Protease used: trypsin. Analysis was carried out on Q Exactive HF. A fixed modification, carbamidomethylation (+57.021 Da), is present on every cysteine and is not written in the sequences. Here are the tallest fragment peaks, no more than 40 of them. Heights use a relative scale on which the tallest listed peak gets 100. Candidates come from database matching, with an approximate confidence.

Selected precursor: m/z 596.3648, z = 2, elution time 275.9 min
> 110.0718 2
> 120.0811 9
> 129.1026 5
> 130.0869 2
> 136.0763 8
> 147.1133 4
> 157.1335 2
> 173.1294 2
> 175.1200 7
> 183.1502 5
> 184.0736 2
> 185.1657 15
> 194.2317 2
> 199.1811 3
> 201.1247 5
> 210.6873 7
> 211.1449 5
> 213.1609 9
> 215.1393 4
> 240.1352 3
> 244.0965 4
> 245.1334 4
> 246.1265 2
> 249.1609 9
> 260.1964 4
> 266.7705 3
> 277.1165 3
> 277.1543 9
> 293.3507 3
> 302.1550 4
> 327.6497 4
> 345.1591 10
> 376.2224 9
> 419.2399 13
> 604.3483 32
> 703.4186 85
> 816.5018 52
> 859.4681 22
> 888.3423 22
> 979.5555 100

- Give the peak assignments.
  979.5555	y8
703.4186	y6
816.5018	y7
604.3483	y5
185.1657	a2
345.1591	int(ACL)
249.1609	int(LY-CO)
277.1543	int(LY)
213.1609	b2
376.2224	b3
136.0763	Imm-Y
129.1026	y1-H2O
147.1133	y1
260.1964	y2
130.0869	y1-NH3

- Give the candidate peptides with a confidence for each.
  VLYLVACLLK (0.99)

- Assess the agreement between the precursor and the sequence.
  Referenced to the computed m/z of 596.3621, the error is +4.5 ppm.

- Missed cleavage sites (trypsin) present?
  No missed sites.

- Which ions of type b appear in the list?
  b2 and b3.